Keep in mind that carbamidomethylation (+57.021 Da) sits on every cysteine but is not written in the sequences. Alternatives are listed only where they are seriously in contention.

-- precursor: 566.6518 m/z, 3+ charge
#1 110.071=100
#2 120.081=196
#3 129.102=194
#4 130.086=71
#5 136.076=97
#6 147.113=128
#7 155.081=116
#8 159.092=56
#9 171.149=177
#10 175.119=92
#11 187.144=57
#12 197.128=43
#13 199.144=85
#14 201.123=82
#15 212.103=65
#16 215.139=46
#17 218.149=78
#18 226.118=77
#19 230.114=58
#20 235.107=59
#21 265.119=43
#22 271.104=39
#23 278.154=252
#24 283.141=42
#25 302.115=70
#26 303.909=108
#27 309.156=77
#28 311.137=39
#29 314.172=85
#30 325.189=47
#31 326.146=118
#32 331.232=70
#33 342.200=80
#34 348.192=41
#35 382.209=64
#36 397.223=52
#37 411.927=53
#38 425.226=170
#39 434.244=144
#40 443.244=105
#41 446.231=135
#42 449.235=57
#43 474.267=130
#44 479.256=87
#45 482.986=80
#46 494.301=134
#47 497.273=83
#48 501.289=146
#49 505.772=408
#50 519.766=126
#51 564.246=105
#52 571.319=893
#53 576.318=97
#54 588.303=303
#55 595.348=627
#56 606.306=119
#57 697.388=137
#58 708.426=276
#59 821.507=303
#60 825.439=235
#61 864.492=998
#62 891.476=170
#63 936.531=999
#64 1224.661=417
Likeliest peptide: PGATLGLSHGFLLGVMK, high, 99%
Elemental formula: C78H128N20O20S
Monoisotopic mass: 1696.9334 Da
Share of listed intensity explained: 32%
Cleavages seen: 11 of 16
Protein: Acetohydroxy-acid reductoisomerase (PPAR00522_LOCUS1196, A0A7S0UNF4)
Position in protein: 181-197
Precursor neutral mass: 1696.934 Da
Order not fixed by the main ion series: P1-G2, T4-G6, L7-S8, G14-V15
Matched peaks:
#1 110.071=100 [H immonium]
#2 120.081=196 [F immonium]
#3 129.102=194 [y1-H2O]
#4 130.086=71 [y1-NH3]
#5 136.076=97 [none]
#6 147.113=128 [y1]
#7 155.081=116 [b2]
#8 159.092=56 [none]
#9 171.149=177 [none]
#10 175.119=92 [none]
#11 187.144=57 [none]
#12 197.128=43 [none]
#13 199.144=85 [none]
#14 201.123=82 [none]
#15 212.103=65 [int GAT-H2O]
#16 215.139=46 [none]
#17 218.149=78 [none]
#18 226.118=77 [b3]
#19 230.114=58 [int GAT]
#20 235.107=59 [none]
#21 265.119=43 [none]
#22 271.104=39 [none]
#23 278.154=252 [y2]
#24 283.141=42 [none]
#25 302.115=70 [none]
#26 303.909=108 [none]
#27 309.156=77 [b4-H2O]
#28 311.137=39 [none]
#29 314.172=85 [none]
#30 325.189=47 [none]
#31 326.146=118 [none]
#32 331.232=70 [none]
#33 342.200=80 [none]
#34 348.192=41 [none]
#35 382.209=64 [none]
#36 397.223=52 [none]
#37 411.927=53 [none]
#38 425.226=170 [none]
#39 434.244=144 [y4]
#40 443.244=105 [none]
#41 446.231=135 [b10^2+]
#42 449.235=57 [none]
#43 474.267=130 [none]
#44 479.256=87 [b6-H2O]
#45 482.986=80 [none]
#46 494.301=134 [none]
#47 497.273=83 [b6]
#48 501.289=146 [y9^2+]
#49 505.772=408 [none]
#50 519.766=126 [b11^2+]
#51 564.246=105 [none]
#52 571.319=893 [none]
#53 576.318=97 [b12^2+]
#54 588.303=303 [none]
#55 595.348=627 [none]
#56 606.306=119 [none]
#57 697.388=137 [b8]
#58 708.426=276 [none]
#59 821.507=303 [none]
#60 825.439=235 [none]
#61 864.492=998 [y8]
#62 891.476=170 [b10]
#63 936.531=999 [none]
#64 1224.661=417 [none]

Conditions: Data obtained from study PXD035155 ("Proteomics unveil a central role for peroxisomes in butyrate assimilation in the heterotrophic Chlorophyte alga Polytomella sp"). The sample comes from Polytomella sp. SAG 198.80. Sample conditions: strain: SAG 198.80; material: cells; medium: HBP medium with butyrate (1 gC/L); time: exponential growth phase. Peptides were produced with trypsin as the protease. MS instrument: Q Exactive HF.